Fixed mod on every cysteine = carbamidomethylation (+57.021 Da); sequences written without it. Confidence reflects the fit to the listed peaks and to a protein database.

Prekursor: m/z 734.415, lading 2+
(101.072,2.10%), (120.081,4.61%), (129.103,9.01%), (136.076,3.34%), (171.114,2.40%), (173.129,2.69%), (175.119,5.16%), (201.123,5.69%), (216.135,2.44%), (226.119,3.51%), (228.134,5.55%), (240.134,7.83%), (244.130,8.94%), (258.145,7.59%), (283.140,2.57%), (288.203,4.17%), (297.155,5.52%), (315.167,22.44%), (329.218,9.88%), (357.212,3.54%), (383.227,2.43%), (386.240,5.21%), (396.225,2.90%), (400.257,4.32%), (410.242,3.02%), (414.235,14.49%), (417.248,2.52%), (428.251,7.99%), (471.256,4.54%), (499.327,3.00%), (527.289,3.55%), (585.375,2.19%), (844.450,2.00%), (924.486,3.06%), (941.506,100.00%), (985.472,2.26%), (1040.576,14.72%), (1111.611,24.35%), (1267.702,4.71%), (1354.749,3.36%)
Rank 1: ISGVAVPNAIEEIR (firm)
Modifications: none
Calculated monoisotopic mass: 1466.8093 Da
Matched intensity: 81%
Cleavages seen: 9 of 13
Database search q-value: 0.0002
Protein match: Threonine synthase (thrC, B0MBY8)
Protein's organism: Anaerostipes caccae
Neutral mass: 1466.815 Da
Matched peaks: 175.119 [y1 +R]; 288.203 [y2 +I]; 417.248 [y3 +E]; 844.450 [y7]; 941.506 [y8 +P]; 471.256 [y8(2+)]; 1040.576 [y9 +V]; 1111.611 [y10 +A]; 1267.702 [y12 +GV]; 201.123 [b2 +IS]; 258.145 [b3 +G]; 357.212 [b4 +V]; 428.251 [b5 +A]; 924.486 [y8-17]; 240.134 [b3-18]; 410.242 [b5-18]; 173.129 [a2]; 329.218 [a4]; 400.257 [a5]; 171.114 [int. VA]; 226.119 [int. SGV-18]; 228.134 [int. GVA]; 244.130 [int. SGV]; 283.140 [int. PNA]; 315.167 [int. SGVA]; 396.225 [int. PNAI]

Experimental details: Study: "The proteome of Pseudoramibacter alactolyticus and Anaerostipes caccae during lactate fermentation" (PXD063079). The study's record names Anaerostipes caccae and Pseudoramibacter alactolyticus. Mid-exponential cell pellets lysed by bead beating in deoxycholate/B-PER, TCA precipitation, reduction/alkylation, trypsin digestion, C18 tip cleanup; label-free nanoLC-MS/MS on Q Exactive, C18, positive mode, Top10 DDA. The sample: material: cells; time: mid-exponential phase. The protease here was trypsin. Spectra were recorded on Q Exactive using HCD fragmentation.